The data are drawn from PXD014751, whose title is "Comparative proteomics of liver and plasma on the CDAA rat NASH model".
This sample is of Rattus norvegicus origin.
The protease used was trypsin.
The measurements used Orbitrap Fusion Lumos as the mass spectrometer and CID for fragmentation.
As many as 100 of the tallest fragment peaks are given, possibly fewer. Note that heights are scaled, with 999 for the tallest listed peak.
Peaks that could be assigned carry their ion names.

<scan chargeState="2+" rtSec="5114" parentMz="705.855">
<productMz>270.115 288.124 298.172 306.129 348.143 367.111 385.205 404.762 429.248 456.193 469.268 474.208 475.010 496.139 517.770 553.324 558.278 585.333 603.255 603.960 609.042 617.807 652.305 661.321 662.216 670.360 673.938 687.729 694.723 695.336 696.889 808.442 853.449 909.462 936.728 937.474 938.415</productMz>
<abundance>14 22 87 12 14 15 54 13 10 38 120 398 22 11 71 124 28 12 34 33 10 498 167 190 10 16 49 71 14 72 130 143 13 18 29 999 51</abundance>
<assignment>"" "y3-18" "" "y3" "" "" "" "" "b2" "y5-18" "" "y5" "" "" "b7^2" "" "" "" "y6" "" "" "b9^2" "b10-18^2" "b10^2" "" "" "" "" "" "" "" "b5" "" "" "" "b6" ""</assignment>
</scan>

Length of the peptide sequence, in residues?
Number of residues: 11.

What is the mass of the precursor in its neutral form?
The expression (m/z − 1.00728) × 2 evaluates to 1409.695 Da.

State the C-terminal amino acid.
Alanine [A].

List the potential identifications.
(tmt)-AQEHLEPAESA (0.99)

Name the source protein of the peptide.
Ubiquinone biosynthesis O-methyltransferase, mitochondrial (Coq3, Q63159), residues 335 to 345.

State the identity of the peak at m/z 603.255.
What appears at m/z 603.255 is y6, namely the last 6 residues (EPAESA), charge 1+.

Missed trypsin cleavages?
The peptide contains none.

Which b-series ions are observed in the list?
b2, b5, b6, b7, b9 and b10.